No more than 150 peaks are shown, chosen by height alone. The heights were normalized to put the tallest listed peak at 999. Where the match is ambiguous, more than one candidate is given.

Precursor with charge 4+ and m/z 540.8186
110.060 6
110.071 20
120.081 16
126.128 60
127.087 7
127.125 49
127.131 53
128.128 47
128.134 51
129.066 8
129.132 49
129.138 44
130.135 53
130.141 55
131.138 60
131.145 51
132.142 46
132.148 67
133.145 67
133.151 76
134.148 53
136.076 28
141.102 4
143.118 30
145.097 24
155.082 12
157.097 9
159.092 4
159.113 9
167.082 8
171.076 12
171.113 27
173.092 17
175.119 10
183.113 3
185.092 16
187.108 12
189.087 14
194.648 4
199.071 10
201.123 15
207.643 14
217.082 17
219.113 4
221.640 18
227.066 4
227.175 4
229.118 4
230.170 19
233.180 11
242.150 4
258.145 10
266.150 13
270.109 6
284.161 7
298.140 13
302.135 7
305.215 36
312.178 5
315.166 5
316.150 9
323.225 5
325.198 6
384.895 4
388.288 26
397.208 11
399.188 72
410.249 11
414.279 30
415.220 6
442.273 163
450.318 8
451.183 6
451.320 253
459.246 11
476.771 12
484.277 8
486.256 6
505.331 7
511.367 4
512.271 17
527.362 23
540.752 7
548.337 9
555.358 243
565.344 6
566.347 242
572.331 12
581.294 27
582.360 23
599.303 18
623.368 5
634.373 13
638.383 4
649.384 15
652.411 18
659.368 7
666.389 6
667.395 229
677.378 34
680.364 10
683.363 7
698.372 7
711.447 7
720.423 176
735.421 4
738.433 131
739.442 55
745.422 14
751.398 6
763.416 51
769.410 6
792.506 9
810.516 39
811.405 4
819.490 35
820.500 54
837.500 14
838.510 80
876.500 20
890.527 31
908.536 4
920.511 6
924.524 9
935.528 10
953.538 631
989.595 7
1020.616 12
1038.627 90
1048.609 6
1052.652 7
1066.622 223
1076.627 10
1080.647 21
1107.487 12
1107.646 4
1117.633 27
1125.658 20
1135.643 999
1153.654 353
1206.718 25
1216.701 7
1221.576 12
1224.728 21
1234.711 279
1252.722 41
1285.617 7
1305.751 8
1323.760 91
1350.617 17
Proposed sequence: [TMTpro]-HLPSVDISVAVATDK[TMTpro] (confident, 99%)
Modifications: a TMTpro tag on the N-terminus and a TMTpro tag on K15
Molecular formula: C84[13C]14H164N20[15N]4O29
Error: +0.3 ppm
Explained intensity: 89%
Cleavages seen: 13 of 14
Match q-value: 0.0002
Observed mass: 2159.245 Da
Stretches of unproven order: S4-V5
Peak identities: 110.071 is imm H | 126.128 is reporter | 127.125 is reporter | 127.131 is reporter | 128.128 is reporter | 128.134 is reporter | 129.132 is reporter | 129.138 is reporter | 130.135 is reporter | 130.141 is reporter | 131.138 is reporter | 131.145 is reporter | 132.142 is reporter | 132.148 is reporter | 133.145 is reporter | 133.151 is reporter | 134.148 is reporter | 143.118 is internal VA-CO | 145.097 is internal AT-CO | 155.082 is internal AT-H2O | 157.097 is internal PS-CO | 159.113 is internal SV-CO | 167.082 is internal PS-H2O | 171.113 is internal VA | 173.092 is internal AT | 183.113 is internal IS-H2O | 185.092 is internal PS | 187.108 is internal SV | 189.087 is internal TD-CO | 199.071 is internal TD-H2O | 201.123 is internal IS | 217.082 is internal TD | 221.640 is b(1)²⁺ | 229.118 is internal DI | 242.150 is internal AVA | 258.145 is internal SVA | 266.150 is internal PSV-H2O | 284.161 is internal PSV | 298.140 is internal DIS-H2O | 302.135 is internal SVD | 305.215 is intact tag | 316.150 is internal DIS | 325.198 is y(3)-H2O²⁺ | 399.188 is internal PSVD | 410.249 is y(5)-H2O²⁺ | 414.279 is a(1) | 415.220 is internal SVDI | 442.273 is b(1) | 451.320 is y(1) | 512.271 is internal PSVDI | 527.362 is a(2) | 548.337 is y(2)-H2O | 555.358 is b(2) | 566.347 is y(2) | 599.303 is internal PSVDIS | 649.384 is y(3)-H2O | 652.411 is b(3) | 667.395 is y(3) | 720.423 is y(4)-H2O | 738.433 is y(4) | 739.442 is y(4) M+1 | 810.516 is a(5) | 819.490 is y(5)-H2O | 820.500 is b(5)-H2O | 837.500 is y(5) | 838.510 is b(5) | 890.527 is y(6)-H2O | 908.536 is y(6) | 935.528 is b(6)-H2O | 953.538 is b(6) | 989.595 is y(7)-H2O | 1038.627 is a(7) | 1048.609 is b(7)-H2O | 1066.622 is b(7) | 1076.627 is y(8)-H2O | 1125.658 is a(8) | 1135.643 is b(8)-H2O | 1153.654 is b(8) | 1224.728 is a(9) | 1234.711 is b(9)-H2O | 1252.722 is b(9) | 1305.751 is b(10)-H2O | 1323.760 is b(10)
Further peaks fit a co-eluting peptide: [TMTpro]-MM[Oxidation]LDHC[Carbamidomethyl]LELQLFHR, 4+, precursor 541.53. Ions: 175.119 is y(1) | 312.178 is y(2) | 459.246 is y(3) | 572.331 is y(4) | 811.405 is b(4) | 1221.576 is b(7) | 1350.617 is b(8)

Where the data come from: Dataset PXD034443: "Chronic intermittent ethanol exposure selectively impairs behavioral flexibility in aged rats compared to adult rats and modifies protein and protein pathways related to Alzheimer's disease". Organism of origin: Rattus norvegicus. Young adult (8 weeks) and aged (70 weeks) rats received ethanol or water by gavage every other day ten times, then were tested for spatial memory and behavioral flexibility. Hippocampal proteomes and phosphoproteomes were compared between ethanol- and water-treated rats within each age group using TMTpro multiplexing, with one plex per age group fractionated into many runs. Recorded for this sample: material: hippocampus; time: young adult (8 weeks old at start); tmt mix: ethanol gavage and water gavage rats; fraction: 6. Proteolysis was carried out with trypsin. The data come from Q Exactive HF.